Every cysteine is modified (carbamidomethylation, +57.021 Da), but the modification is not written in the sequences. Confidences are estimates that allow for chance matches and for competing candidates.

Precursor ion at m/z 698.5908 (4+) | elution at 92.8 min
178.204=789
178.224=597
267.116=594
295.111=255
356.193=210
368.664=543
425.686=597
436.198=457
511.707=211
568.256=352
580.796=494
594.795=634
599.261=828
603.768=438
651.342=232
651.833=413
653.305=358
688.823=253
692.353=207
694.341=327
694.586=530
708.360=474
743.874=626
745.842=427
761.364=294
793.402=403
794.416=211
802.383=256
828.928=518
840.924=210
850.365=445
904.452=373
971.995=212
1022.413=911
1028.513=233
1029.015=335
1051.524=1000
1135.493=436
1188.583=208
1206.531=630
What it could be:
#1 STSPDRIFFHLNAVALGDGGHYTCR (0.99)
Theoretical neutral mass: 2790.3296 Da; Error: +1.6 ppm; Intensity explained: 76%; Protein: Alpha-1-B glycoprotein (A1BG, F7FJQ0); Peptide ends: one end was not made by the enzyme
What each peak is:
178.204=789 <?>
178.224=597 <?>
267.116=594 <?>
295.111=255 <?>
356.193=210 <internal-NAVA>
368.664=543 <y5^2+>
425.686=597 <y7^2+>
436.198=457 <y3>
511.707=211 <y9^2+>
568.256=352 <y10^2+>
580.796=494 <?>
594.795=634 <b10^2+>
599.261=828 <y4>
603.768=438 <y11^2+>
651.342=232 <b11^2+>
651.833=413 <?>
653.305=358 <y12^2+>
688.823=253 <y13^2+>
692.353=207 <?>
694.341=327 <prec-17^4+>
694.586=530 <prec-17^4+ 13C>
708.360=474 <b12^2+>
743.874=626 <b13^2+>
745.842=427 <y14^2+>
761.364=294 <?>
793.402=403 <b14^2+>
794.416=211 <?>
802.383=256 <y15^2+>
828.928=518 <b15^2+>
840.924=210 <?>
850.365=445 <y7>
904.452=373 <b8>
971.995=212 <?>
1022.413=911 <y9>
1028.513=233 <b20^2+>
1029.015=335 <b20^2+ 13C>
1051.524=1000 <b9>
1135.493=436 <y10>
1188.583=208 <b10>
1206.531=630 <y11>

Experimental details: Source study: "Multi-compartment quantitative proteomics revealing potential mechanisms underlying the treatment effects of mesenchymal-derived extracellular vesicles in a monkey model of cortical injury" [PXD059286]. Sample origin: Macaca mulatta. Experimental condition: material: depleted plasma; health: cortical injury of primary motor cortex; time: 14 days after injury (before second infusion). Cleaved with trypsin. The spectra come from Orbitrap Fusion Lumos, and fragmentation was by HCD.